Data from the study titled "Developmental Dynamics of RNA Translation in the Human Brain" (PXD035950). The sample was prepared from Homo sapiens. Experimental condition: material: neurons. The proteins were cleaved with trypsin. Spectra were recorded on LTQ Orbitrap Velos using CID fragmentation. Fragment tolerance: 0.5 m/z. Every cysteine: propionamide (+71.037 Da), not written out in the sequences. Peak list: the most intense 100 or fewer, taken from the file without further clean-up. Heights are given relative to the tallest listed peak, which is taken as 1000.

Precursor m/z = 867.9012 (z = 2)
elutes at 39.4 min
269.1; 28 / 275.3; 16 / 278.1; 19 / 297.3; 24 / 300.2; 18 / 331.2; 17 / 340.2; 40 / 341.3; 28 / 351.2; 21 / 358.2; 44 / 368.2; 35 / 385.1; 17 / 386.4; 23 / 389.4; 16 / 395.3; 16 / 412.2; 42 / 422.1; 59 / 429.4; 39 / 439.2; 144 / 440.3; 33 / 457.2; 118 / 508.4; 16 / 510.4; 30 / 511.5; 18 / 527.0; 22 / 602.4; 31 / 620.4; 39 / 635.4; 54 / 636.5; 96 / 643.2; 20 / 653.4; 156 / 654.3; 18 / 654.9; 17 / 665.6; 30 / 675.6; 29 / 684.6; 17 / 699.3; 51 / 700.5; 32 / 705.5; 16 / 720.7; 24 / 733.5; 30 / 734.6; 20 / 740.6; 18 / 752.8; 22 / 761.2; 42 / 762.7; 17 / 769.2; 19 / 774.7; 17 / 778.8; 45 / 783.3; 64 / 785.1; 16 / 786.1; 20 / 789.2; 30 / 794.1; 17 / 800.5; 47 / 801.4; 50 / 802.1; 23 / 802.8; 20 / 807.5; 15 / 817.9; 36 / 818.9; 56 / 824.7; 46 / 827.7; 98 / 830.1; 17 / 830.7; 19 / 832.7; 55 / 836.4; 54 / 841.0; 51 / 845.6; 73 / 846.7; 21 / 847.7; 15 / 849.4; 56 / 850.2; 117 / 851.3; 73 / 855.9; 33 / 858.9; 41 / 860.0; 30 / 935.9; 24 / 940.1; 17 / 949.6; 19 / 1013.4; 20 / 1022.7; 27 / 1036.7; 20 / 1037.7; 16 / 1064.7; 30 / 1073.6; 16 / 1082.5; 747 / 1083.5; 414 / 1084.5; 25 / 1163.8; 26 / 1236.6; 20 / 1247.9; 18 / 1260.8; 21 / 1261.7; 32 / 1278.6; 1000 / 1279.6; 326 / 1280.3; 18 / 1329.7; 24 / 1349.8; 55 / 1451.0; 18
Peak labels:
602.4  y5
699.3  y6
800.5  y7
1082.5  y10
1278.6  y12
1349.8  y13
386.4  b4
457.2  b5
653.4  b7
368.2  b4-18
439.2  b5-18
635.4  b7-18
636.5  b7-17
733.5  b8-17
358.2  a4
429.4  a5
654.3  b7 iso1
1083.5  y10 iso1
1279.6  y12 iso1
Call: AVNTAPVPGQTPHDESD
Posterior probability: 99%
Other contenders: none
Chemical formula: C72H111N21O29 | Precursor mass error: +1.3 ppm | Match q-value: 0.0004 | Protein match: Synaptotagmin-7 (SYT7, O43581) | Position in protein: 79-95 | Organism: Homo sapiens | Residues whose order the peaks leave open: A1-T4, P6-V7, P8-Q10, H13-D17